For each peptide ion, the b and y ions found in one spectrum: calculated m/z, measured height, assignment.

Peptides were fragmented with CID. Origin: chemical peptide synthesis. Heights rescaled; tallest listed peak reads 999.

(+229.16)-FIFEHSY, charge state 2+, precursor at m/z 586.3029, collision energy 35
182.081,10 = y1
269.113,60 = y2
377.239,20 = b1
406.172,60 = y3
452.250,869 = b5++
490.323,50 = b2
495.766,999 = b6++
637.391,80 = b3
766.434,519 = b4
903.493,140 = b5

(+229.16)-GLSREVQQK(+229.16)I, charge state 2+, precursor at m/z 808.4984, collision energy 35
287.192,41 = b1
400.276,41 = b2
487.308,41 = b3
489.360,143 = y2
564.322,20 = b8++
565.348,41 = y7++
608.864,41 = y8++
617.418,122 = y3
643.409,122 = b4
665.406,20 = y9++
742.951,999 = b9++
745.477,387 = y4
772.451,122 = b5
844.545,184 = y5
871.520,82 = b6
973.588,122 = y6
999.578,122 = b7
1127.637,122 = b8
1129.689,41 = y7
1216.721,20 = y8
1329.805,20 = y9

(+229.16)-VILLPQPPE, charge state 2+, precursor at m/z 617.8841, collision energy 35
245.113,110 = y2
342.166,829 = y3
442.323,30 = b2
470.225,10 = y4
555.407,40 = b3
567.277,280 = y5
668.491,360 = b4
680.361,30 = y6
765.544,20 = b5
893.602,999 = b6
990.655,10 = b7
1087.708,10 = b8

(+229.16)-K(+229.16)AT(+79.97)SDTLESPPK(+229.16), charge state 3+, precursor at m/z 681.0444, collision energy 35
237.168,10 = y2++
285.694,140 = y3++
294.218,30 = b1++
329.210,20 = y4++
329.736,60 = b2++
376.276,320 = y1
393.732,10 = y5++
420.243,110 = b3++
450.274,20 = y6++
463.759,70 = b4++
473.328,320 = y2
500.797,50 = y7++
521.273,719 = b5++
558.311,20 = y8++
570.381,999 = y3
571.797,330 = b6++
587.428,170 = b1
601.827,30 = y9++
628.339,170 = b7++
657.413,649 = y4
658.465,290 = b2
692.860,330 = b8++
727.852,480 = y11++
736.376,300 = b9++
784.902,40 = b10++
786.456,290 = y5
833.429,20 = b11++
839.479,10 = b3
899.540,150 = y6
926.511,10 = b4
1000.588,290 = y7
1041.538,10 = b5
1115.615,20 = y8
1202.647,120 = y9
1454.698,10 = y11

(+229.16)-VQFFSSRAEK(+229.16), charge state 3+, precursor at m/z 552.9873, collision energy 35
188.642,10 = y1++
329.239,90 = b1
366.732,20 = y4++
376.276,200 = y1
410.248,40 = y5++
453.764,30 = y6++
457.297,110 = b2
505.318,150 = y2
527.298,90 = y7++
541.303,140 = b7++
576.355,290 = y3
600.832,60 = y8++
604.366,150 = b3
641.343,90 = b9++
664.862,180 = y9++
751.434,999 = b4
838.466,60 = b5
925.498,20 = b6